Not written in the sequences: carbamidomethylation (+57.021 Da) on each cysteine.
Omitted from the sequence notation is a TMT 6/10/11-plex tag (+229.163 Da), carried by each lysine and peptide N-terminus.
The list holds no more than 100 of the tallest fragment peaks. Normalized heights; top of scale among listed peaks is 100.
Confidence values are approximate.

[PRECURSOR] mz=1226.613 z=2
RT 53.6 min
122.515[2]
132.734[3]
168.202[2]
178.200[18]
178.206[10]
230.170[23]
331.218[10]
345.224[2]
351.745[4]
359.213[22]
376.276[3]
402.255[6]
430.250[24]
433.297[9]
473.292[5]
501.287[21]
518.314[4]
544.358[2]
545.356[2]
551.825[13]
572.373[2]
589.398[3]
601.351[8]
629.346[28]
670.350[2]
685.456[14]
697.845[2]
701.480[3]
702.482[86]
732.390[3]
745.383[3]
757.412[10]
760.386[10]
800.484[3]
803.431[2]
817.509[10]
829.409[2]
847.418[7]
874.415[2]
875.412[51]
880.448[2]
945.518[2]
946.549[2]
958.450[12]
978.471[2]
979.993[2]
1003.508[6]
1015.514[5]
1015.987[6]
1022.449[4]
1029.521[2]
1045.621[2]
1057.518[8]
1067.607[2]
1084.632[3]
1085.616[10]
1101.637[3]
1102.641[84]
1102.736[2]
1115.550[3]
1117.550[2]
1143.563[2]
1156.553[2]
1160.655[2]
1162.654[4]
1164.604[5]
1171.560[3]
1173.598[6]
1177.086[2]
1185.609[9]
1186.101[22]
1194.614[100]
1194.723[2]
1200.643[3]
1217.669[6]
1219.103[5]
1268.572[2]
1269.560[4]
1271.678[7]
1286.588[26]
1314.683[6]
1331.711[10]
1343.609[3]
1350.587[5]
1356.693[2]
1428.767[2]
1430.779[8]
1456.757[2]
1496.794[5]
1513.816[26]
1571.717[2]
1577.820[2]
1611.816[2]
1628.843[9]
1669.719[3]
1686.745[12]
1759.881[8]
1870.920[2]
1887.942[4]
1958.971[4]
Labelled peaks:
376.276  y1 +K
433.297  y2 +G
589.398  y3 +R
702.482  y4 +L
817.509  y5 +D
946.549  y6 +E
1045.621  y7 +V
1102.641  y8 +G
1217.669  y9 +D
1331.711  y10 +N
1430.779  y11 +V
1577.820  y12 +M[Oxidation]
359.213  b1 +E
430.250  b2 +A
501.287  b3 +A
629.346  b4 +Q
760.386  b5 +M
875.412  b6 +D
1022.449  b7 +M[Oxidation]
1350.587  b10 +VND
572.373  y3-NH3
685.456  y4-NH3
800.484  y5-NH3
1084.632  y8-H2O
1085.616  y8-NH3
1200.643  y9-NH3
1314.683  y10-NH3
1513.816  y12-CH4SO
1628.843  y13-CH4SO
1759.881  y14-CH4SO
1887.942  y15-CH4SO
1958.971  y16-CH4SO
958.450  b7-CH4SO
1057.518  b8-CH4SO
1171.560  b9-CH4SO
1286.588  b10-CH4SO
1343.609  b11-CH4SO
1571.717  b13-CH4SO
1686.745  b14-CH4SO
331.218  a1
402.255  a2
473.292  a3
601.351  a4
732.390  a5
847.418  a6
1194.614  precursor-CH4SO++
230.170  intact tag
Interpretation: EAAQMDM[Oxidation]VNDGVEDLRGK
Estimated confidence: secure
Calculated monoisotopic mass: 2451.2140 Da | Explained intensity: 77% | Cleavages seen: 17 of 17 | From protein: Glutathione S-transferase P 1 (Gstp1, P19157) | Organism: Mus musculus | Observed mass: 2451.211 Da | Order taken from the database: none

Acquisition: The biological source of the sample is Mus musculus. Sample details: run type: fraction series; material: liver; genotype: Hlcs floxed; time: 24 h fasted; tmt mix: eGFP-injected control and iCre-injected Hlcs liver knockout; fraction: 23. Digested with trypsin. Fragmentation: HCD; instrument: Orbitrap Fusion Lumos.